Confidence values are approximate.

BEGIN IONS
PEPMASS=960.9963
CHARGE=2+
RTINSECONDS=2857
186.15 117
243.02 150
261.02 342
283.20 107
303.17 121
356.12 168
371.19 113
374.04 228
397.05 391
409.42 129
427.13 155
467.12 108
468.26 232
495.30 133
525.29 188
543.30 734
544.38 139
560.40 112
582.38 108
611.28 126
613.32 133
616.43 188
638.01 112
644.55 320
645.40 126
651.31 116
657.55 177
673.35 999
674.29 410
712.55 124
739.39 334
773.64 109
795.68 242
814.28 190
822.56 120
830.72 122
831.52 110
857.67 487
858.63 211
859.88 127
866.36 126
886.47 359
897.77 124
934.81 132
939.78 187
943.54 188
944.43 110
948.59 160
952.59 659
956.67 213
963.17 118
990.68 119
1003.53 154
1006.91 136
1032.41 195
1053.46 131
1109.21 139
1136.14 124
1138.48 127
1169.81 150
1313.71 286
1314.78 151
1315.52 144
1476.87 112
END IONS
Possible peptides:
1) EMIAYGSNVVGGVTPGKGGK (prob. 99%)
PTMs: none | Formula: C83H137N23O27S | Precursor mass error: +0.3 ppm | Intensity explained: 40% | Backbone bonds with an ion: 9 of 19 | Species: Methylorubrum extorquens | Stretches of unproven order: E1-I3, G6-S7, G11-V13, P15-K20
Fragment assignments: 543.30 y6, 644.55 y7, 857.67 y10, 956.67 y11, 1169.81 y13, 1313.71 y15, 657.55 y15^2, 1476.87 y16, 739.39 y16^2, 374.04 b3, 866.36 b8, 186.15 y2-18, 371.19 y4-18, 525.29 y6-18, 356.12 b3-18, 427.13 b4-18, 948.59 b9-17, 243.02 b2-18 or y3-18, 261.02 b2 or y3, 544.38 y6 M+1, 645.40 y7 M+1, 858.63 y10 M+1, 1314.78 y15 M+1

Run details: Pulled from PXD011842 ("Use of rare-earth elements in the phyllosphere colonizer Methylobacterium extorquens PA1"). The sample was obtained from Methylorubrum extorquens PA1. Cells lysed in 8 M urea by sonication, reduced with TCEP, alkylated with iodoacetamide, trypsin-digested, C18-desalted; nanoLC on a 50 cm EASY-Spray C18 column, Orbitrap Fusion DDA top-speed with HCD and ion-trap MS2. Conditions of this sample: strain: PA1; material: bacterial cells; setting: in planta (Arabidopsis thaliana phyllosphere). Digestion protease: trypsin. The peptide ions were fragmented by HCD; the mass spectrometer was Orbitrap Fusion. Fragments were measured at unit resolution, so match them within 0.5 m/z.